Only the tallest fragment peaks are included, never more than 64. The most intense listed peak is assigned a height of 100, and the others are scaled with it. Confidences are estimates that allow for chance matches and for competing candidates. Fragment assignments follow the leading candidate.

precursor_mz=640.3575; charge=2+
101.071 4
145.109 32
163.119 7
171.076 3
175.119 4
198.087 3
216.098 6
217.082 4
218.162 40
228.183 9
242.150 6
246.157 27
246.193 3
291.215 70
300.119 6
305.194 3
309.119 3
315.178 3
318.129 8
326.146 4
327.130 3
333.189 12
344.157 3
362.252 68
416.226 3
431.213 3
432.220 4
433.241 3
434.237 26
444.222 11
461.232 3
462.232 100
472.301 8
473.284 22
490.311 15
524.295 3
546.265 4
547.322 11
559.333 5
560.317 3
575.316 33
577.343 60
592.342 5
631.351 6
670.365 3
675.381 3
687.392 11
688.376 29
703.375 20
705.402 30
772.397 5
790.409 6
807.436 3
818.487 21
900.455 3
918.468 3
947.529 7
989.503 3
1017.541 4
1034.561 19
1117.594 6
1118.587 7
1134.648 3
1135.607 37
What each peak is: y1 at 291.215 | y2 at 362.252 | y3 at 490.311 | y4 at 577.343 | y5 at 705.402 | y6 at 818.487 | y7 at 947.529 | y8 at 1034.561 | b1 at 246.157 | b2 at 333.189 | b3 at 462.232 | b4 at 575.316 | b5 at 703.375 | b6 at 790.409 | b7 at 918.468 | b8 at 989.503 | y3-H2O at 472.301 | y3-NH3 at 473.284 | y4-H2O at 559.333 | y4-NH3 at 560.317 | y5-H2O at 687.392 | y5-NH3 at 688.376 | y8-NH3 at 1017.541 | b2-H2O at 315.178 | b3-H2O at 444.222 | b6-H2O at 772.397 | b7-H2O at 900.455 | a1 at 218.162 | a2 at 305.194 | a3 at 434.237 | a4 at 547.322 | a5 at 675.381 | precursor-H2O++ at 631.351 | internal QS-H2O at 198.087 | internal QS at 216.098 | internal SE at 217.082 | internal IQ at 242.150 | internal QSQ-H2O at 326.146 | internal QSQ at 344.157 | imm. Q at 101.071 | cleaved tag at 145.109
Top hit: (itraq4)-TSEIQSQAK(itraq4) (firm, 99%)
Mods: an iTRAQ 4-plex tag on the N-terminus and an iTRAQ 4-plex tag on K9
Calculated mass: 1278.7023 Da
Mass error: -1.5 ppm
Intensity explained: 85%
Backbone bonds with an ion: 8 of 8
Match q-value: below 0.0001
From protein: Apolipoprotein A-II (Apoa2, P09813)
Precursor neutral mass: 1278.700 Da
Residues the ladder does not order: none

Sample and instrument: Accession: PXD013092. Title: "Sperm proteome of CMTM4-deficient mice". Sample origin: Mus musculus. The peptides come from proteins digested with trypsin. Tandem mass spectra were obtained on Q Exactive.